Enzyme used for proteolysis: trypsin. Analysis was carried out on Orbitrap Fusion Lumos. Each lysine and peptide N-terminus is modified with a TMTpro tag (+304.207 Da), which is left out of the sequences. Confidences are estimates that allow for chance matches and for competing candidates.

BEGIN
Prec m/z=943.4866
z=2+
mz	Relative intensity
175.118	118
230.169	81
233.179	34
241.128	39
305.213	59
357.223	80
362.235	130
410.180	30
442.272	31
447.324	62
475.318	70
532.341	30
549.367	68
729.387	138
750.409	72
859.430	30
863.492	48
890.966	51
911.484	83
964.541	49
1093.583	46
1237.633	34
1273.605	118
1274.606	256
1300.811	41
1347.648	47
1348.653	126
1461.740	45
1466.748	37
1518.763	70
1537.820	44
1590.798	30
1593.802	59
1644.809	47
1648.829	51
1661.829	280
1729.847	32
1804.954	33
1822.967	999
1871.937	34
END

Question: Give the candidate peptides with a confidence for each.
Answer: GIGW(+31.99)LTEGSVEVM(+15.99)R
Conf.: 0.90
Alternative assignments: nothing close

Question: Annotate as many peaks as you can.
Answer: 175.12 [y1], 305.21 [cleaved tag], 357.22 [y3-CH4SO], 362.24 [b1], 447.32 [a2], 475.32 [b2], 532.34 [b3], 729.39 [y7-CH4SO], 750.41 [b4], 863.49 [b5], 911.48 [precursor-CH4SO 2+], 964.54 [b6], 1093.58 [b7], 1237.63 [b9], 1347.65 [y12-CH4SO]

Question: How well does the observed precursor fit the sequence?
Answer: Using the theoretical m/z of 943.4861, one obtains an error of +0.6 ppm.

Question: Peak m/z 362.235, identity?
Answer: The ion b1 gives the peak at m/z 362.235; it corresponds to the first residue (G), charge 1+.

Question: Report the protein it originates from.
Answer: Nebulin (Neb, A0A571BF58), residues 4360 to 4373.

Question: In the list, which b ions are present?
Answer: b1, b2, b3, b4, b5, b6, b7 and b9.